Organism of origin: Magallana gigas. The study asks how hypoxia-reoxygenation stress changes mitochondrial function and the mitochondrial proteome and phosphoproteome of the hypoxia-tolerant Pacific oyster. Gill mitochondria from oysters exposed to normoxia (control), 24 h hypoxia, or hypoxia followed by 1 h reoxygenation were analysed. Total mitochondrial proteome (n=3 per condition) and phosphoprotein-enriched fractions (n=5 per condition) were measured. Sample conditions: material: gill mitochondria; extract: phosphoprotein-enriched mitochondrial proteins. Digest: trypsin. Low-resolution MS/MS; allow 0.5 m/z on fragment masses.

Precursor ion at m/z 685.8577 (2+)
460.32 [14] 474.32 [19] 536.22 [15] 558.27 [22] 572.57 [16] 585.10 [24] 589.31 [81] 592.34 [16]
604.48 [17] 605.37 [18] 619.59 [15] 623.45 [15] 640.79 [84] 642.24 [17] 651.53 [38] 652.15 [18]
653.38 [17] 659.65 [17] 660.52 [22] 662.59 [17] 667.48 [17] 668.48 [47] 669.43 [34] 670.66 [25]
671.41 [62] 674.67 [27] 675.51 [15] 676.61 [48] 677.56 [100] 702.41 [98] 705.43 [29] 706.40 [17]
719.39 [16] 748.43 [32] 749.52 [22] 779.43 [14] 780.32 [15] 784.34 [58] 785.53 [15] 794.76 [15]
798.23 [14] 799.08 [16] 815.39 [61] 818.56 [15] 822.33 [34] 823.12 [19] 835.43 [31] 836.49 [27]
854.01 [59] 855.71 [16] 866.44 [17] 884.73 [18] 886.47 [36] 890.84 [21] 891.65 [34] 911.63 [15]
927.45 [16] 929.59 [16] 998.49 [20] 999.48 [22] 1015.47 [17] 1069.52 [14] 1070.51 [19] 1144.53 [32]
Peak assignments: 592.34 (y5), 748.43 (y7), 835.43 (y8), 998.49 (y9), 1069.52 (y10), 585.10 (y11²⁺), 536.22 (b5), 623.45 (b6), 779.43 (b8), 605.37 (b6-H2O), 676.61 (prec-H2O²⁺)
Assignment: AMVAYSGVFNALK
How sure: 95%
Modifications: none; Calculated mass: 1369.7064 Da; Error: -4.1 ppm; Intensity explained: 14%; Order not shown by the fragments: A1-M2, G7-V8, F9-K13